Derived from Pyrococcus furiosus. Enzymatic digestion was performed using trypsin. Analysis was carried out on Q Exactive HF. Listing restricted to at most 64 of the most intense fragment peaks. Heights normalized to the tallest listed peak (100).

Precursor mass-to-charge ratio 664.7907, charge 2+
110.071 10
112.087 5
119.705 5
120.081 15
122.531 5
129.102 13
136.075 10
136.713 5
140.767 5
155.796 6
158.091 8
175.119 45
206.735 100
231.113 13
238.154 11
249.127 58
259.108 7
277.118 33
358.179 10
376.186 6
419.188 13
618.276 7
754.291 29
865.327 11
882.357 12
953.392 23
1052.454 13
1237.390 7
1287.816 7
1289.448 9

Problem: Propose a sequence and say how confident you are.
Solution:
  EFVAQGYDEDR - almost certain, 99%

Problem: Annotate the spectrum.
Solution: 112.087 imm(R-NH3); 120.081 imm(F); 136.075 imm(Y); 158.091 y1-NH3; 175.119 y1; 259.108 b2-H2O; 277.118 b2; 358.179 b3-H2O; 376.186 b3; 419.188 y3; 754.291 y6; 865.327 y7-NH3; 882.357 y7; 953.392 y8; 1052.454 y9

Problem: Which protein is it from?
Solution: A-type ATP synthase subunit B (atpB, Q8U4A5), residues 411 to 421.